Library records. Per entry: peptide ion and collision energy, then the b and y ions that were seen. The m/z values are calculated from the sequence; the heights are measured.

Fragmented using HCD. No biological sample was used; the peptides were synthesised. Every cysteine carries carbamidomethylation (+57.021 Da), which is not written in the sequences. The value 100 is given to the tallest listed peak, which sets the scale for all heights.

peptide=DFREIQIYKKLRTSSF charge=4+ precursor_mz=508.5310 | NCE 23
Peak: 166.086, Intensity: 100 y1 | Peak: 565.322, Intensity: 22 y9²⁺ | Peak: 590.340, Intensity: 11 y14³⁺ | Peak: 621.864, Intensity: 44 y10²⁺ | Peak: 622.679, Intensity: 89 b15³⁺ | Peak: 685.893, Intensity: 22 y11²⁺

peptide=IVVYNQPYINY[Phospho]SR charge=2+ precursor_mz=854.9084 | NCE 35
Peak: 175.119, Intensity: 7 y1 | Peak: 213.160, Intensity: 49 b2 | Peak: 262.151, Intensity: 4 y2 | Peak: 312.228, Intensity: 14 b3 | Peak: 496.716, Intensity: 3 y7²⁺ | Peak: 505.181, Intensity: 3 y3 | Peak: 619.224, Intensity: 17 y4 | Peak: 717.393, Intensity: 1 b6
Peak: 732.308, Intensity: 11 y5 | Peak: 895.371, Intensity: 11 y6 | Peak: 992.424, Intensity: 100 y7 | Peak: 1234.525, Intensity: 14 y9 | Peak: 1397.589, Intensity: 10 y10 | Peak: 1496.657, Intensity: 5 y11

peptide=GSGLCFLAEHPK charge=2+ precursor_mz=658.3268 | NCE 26
Peak: 145.061, Intensity: 2 b2 | Peak: 147.113, Intensity: 3 y1 | Peak: 202.082, Intensity: 7 b3 | Peak: 244.166, Intensity: 54 y2 | Peak: 315.166, Intensity: 24 b4 | Peak: 381.224, Intensity: 23 y3 | Peak: 475.197, Intensity: 16 b5 | Peak: 501.247, Intensity: 36 y8²⁺
Peak: 510.267, Intensity: 19 y4 | Peak: 557.789, Intensity: 18 y9²⁺ | Peak: 581.304, Intensity: 67 y5 | Peak: 586.300, Intensity: 50 y10²⁺ | Peak: 622.265, Intensity: 11 b6 | Peak: 629.816, Intensity: 13 y11²⁺ | Peak: 694.388, Intensity: 51 y6 | Peak: 735.349, Intensity: 11 b7
Peak: 806.387, Intensity: 4 b8 | Peak: 841.457, Intensity: 71 y7 | Peak: 935.429, Intensity: 6 b9 | Peak: 1001.487, Intensity: 100 y8 | Peak: 1072.488, Intensity: 30 b10 | Peak: 1114.571, Intensity: 3 y9 | Peak: 1169.541, Intensity: 1 b11 | Peak: 1171.593, Intensity: 4 y10

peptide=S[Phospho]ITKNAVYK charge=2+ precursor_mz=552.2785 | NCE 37
Peak: 147.113, Intensity: 100 y1 | Peak: 310.176, Intensity: 100 y2 | Peak: 361.713, Intensity: 3 y6²⁺ | Peak: 382.137, Intensity: 3 b3 | Peak: 409.245, Intensity: 11 y3 | Peak: 480.282, Intensity: 14 y4 | Peak: 594.325, Intensity: 44 y5 | Peak: 695.312, Intensity: 8 b6
Peak: 722.420, Intensity: 28 y6 | Peak: 823.467, Intensity: 38 y7

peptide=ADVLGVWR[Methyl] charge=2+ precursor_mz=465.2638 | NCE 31
Peak: 187.071, Intensity: 13 b2 | Peak: 189.135, Intensity: 9 y1 | Peak: 286.140, Intensity: 28 b3 | Peak: 322.698, Intensity: 1 y5²⁺ | Peak: 375.214, Intensity: 9 y2 | Peak: 456.245, Intensity: 2 b5 | Peak: 474.282, Intensity: 7 y3 | Peak: 531.304, Intensity: 100 y4
Peak: 644.388, Intensity: 63 y5 | Peak: 743.456, Intensity: 13 y6 | Peak: 858.483, Intensity: 3 y7

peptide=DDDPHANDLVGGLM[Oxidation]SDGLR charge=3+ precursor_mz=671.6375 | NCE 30
Peak: 175.119, Intensity: 9 y1 | Peak: 231.061, Intensity: 6 b2 | Peak: 288.203, Intensity: 4 y2 | Peak: 345.224, Intensity: 36 y3 | Peak: 347.663, Intensity: 19 y6²⁺ | Peak: 404.205, Intensity: 14 y7²⁺ | Peak: 432.716, Intensity: 5 y8²⁺ | Peak: 440.657, Intensity: 6 b8²⁺
Peak: 460.251, Intensity: 20 y4 | Peak: 461.227, Intensity: 21 y9²⁺ | Peak: 497.199, Intensity: 5 b9²⁺ | Peak: 510.761, Intensity: 8 y10²⁺ | Peak: 546.733, Intensity: 2 b10²⁺ | Peak: 547.283, Intensity: 72 y5 | Peak: 580.200, Intensity: 6 b5 | Peak: 603.755, Intensity: 2 b12²⁺
Peak: 651.237, Intensity: 9 b6 | Peak: 660.297, Intensity: 5 b13²⁺ | Peak: 694.319, Intensity: 64 y6 | Peak: 765.280, Intensity: 4 b7 | Peak: 807.403, Intensity: 11 y7 | Peak: 834.412, Intensity: 2 y16²⁺ | Peak: 864.424, Intensity: 19 y8 | Peak: 880.307, Intensity: 59 b8
Peak: 921.446, Intensity: 100 y9 | Peak: 993.391, Intensity: 84 b9 | Peak: 1020.514, Intensity: 16 y10 | Peak: 1092.459, Intensity: 25 b10 | Peak: 1149.481, Intensity: 8 b11 | Peak: 1206.502, Intensity: 24 b12

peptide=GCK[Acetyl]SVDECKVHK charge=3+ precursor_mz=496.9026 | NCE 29
Peak: 147.113, Intensity: 14 y1 | Peak: 218.059, Intensity: 28 b2 | Peak: 284.172, Intensity: 12 y2 | Peak: 336.187, Intensity: 8 y5²⁺ | Peak: 383.240, Intensity: 6 y3 | Peak: 388.165, Intensity: 11 b3 | Peak: 400.708, Intensity: 7 y6²⁺ | Peak: 458.221, Intensity: 13 y7²⁺
Peak: 475.197, Intensity: 4 b4 | Peak: 507.755, Intensity: 11 y8²⁺ | Peak: 511.335, Intensity: 5 y4 | Peak: 551.271, Intensity: 65 y9²⁺ | Peak: 636.324, Intensity: 100 y10²⁺ | Peak: 671.366, Intensity: 7 y5 | Peak: 671.798, Intensity: 3 b11²⁺ | Peak: 689.292, Intensity: 2 b6
Peak: 800.408, Intensity: 7 y6 | Peak: 915.435, Intensity: 16 y7 | Peak: 1014.504, Intensity: 6 y8 | Peak: 1101.536, Intensity: 5 y9

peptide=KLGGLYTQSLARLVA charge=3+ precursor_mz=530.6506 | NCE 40
Peak: 189.123, Intensity: 8 y2 | Peak: 242.186, Intensity: 6 b2 | Peak: 299.208, Intensity: 4 b3 | Peak: 356.229, Intensity: 6 b4 | Peak: 367.216, Intensity: 5 b7²⁺ | Peak: 429.264, Intensity: 3 y8²⁺ | Peak: 458.309, Intensity: 16 y4 | Peak: 469.313, Intensity: 52 b5
Peak: 529.346, Intensity: 80 y5 | Peak: 632.377, Intensity: 42 b6 | Peak: 642.430, Intensity: 46 y6 | Peak: 644.872, Intensity: 23 b12²⁺ | Peak: 701.414, Intensity: 2 b13²⁺ | Peak: 729.462, Intensity: 100 y7 | Peak: 733.424, Intensity: 12 b7 | Peak: 857.520, Intensity: 17 y8
Peak: 861.483, Intensity: 4 b8 | Peak: 948.515, Intensity: 4 b9 | Peak: 958.568, Intensity: 4 y9 | Peak: 1132.636, Intensity: 3 b11